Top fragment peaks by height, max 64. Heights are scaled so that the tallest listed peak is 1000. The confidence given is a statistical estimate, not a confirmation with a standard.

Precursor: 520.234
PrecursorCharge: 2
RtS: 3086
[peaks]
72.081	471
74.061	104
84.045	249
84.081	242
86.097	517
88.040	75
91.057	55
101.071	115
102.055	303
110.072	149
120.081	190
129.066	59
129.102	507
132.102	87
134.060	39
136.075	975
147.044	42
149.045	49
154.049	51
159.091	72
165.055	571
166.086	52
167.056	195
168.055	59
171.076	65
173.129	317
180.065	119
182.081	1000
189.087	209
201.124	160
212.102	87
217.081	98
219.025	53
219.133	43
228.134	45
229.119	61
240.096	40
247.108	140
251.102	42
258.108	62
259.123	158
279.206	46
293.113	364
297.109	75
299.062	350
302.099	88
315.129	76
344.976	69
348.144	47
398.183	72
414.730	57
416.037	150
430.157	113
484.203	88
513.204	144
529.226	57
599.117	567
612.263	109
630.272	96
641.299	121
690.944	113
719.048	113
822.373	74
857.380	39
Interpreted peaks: y1 +Y 182.081, b2 +TV 201.124, b6 630.272, y2-H2O 293.113, b5-H2O 484.203, b6-H2O 612.263, a1 74.061, a2 173.129, int DGE 302.099, int GEQ 315.129, int DGEQ 430.157, V immonium 72.081, E-H2O immonium 84.045, D immonium 88.040, Q immonium 101.071, E immonium 102.055, Y immonium 136.075
Sequence: TVDGEQVEY
Posterior probability: 0.90
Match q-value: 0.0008; Source protein: Sphingosine kinase 2 (SPHK2, Q9NRA0); Organism: Homo sapiens

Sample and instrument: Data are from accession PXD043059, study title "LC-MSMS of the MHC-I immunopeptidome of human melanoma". Organism(s): Homo sapiens. The sample: extract: MHC class I immunoprecipitated peptides. Take into account that no protease digestion was applied to these peptides. Instrument = orbitrap.